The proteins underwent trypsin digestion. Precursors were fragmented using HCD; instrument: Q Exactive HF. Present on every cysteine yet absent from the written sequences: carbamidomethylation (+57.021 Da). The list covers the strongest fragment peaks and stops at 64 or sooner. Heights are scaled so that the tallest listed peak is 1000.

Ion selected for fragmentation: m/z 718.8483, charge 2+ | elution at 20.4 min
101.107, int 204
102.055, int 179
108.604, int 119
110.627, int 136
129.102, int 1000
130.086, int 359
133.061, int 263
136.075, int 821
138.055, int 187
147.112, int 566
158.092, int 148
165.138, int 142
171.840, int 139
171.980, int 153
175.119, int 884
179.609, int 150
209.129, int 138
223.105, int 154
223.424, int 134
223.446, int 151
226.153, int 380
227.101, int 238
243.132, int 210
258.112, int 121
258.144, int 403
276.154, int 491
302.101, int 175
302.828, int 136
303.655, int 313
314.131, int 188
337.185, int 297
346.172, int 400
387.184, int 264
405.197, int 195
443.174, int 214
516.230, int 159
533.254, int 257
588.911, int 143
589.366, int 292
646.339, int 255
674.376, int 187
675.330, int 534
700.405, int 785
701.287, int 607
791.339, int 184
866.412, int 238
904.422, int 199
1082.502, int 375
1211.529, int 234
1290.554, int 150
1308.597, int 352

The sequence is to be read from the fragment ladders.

The precursor at m/z 718.8483 with charge 2+ has a neutral mass of 1435.682 Da.

The y series is read from the C-terminus and starts from water plus a proton (19.018):
y1 147.112: +128.094 = K
y2 276.154: +129.042 = E
y3 405.197: +129.043 = E
y4 533.254: +128.057 = Q
y5 646.339: +113.085 = L/I
y7 866.412: +220.073 = possibly G + Y
y9 1082.502: +216.090 = possibly D + T, or E + S
y10 1211.529: +129.027 = E
y11 1308.597: +97.068 = P
Beyond the last y ion, up to the whole peptide (MH+): 128.09 = K

The steps fix KPE[216.090][220.073]LQEEK, where a mass stands for residues that they leave open. Read L as L or I.

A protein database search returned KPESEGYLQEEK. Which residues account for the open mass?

216.090 Da is SE, whose residues add up to 216.075.
220.073 Da is GY, whose residues add up to 220.085.
Total: 1435.683 Da calculated, 1435.682 Da from the precursor.

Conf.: high
Peak identities: a1 101.11 | Imm-E 102.06 | y1-H2O 129.10 | y1-NH3 130.09 | Imm-Y 136.08 | y1 147.11 | b2-NH3 209.13 | b2 226.15 | y2-H2O 258.14 | y2 276.15 | int PES 314.13 | b3-H2O 337.19 | y3-H2O 387.18 | y3 405.20 | int PESE 443.17 | y4-NH3 516.23 | y4 533.25 | y5 646.34 | y7 866.41 | y9 1082.50 | y10 1211.53 | y11 1308.60